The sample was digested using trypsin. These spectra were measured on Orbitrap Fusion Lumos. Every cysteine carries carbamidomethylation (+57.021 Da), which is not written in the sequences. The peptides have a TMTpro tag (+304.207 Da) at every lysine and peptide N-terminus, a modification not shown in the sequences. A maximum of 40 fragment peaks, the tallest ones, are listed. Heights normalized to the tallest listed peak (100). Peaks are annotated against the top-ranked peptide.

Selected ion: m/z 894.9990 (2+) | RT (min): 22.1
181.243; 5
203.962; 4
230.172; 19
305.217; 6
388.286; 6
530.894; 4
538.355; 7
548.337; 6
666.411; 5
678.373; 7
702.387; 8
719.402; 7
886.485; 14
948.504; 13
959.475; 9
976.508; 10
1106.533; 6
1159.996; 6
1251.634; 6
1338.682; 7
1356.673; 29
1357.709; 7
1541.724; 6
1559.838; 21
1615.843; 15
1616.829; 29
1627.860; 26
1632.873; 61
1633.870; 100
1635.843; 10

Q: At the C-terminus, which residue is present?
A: Lysine (K)

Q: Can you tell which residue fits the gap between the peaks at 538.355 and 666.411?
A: Observed difference: 128.056. Matching residue: glutamine (Q). Residue mass: 128.059.

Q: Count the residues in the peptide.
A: Its length is 9 residues.

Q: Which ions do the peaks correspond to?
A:
* 538.36 = y2
* 666.41 = y3
* 678.37 = y8²⁺
* 719.40 = b3
* 976.51 = b5
* 1251.63 = b7
* 1338.68 = b8
* 702.39 = b3-NH3
* 959.48 = b5-NH3
* 1106.53 = b6-NH3
* 886.49 = prec-NH3²⁺
* 305.22 = tag ion

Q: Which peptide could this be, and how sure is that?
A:
1) EREQEFQSK, almost certain

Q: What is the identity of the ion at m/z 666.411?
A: Ion y3 is the peak at m/z 666.411: the last 3 residues (QSK), charge 1+.

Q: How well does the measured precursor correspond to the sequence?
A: m/z calculated: 894.9904. Resulting error: +9.6 ppm.

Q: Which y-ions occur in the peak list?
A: y2, y3 and y8.

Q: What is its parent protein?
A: V-type proton ATPase subunit G 2 (Atp6v1g2, Q9WTT4), residues 50 to 58.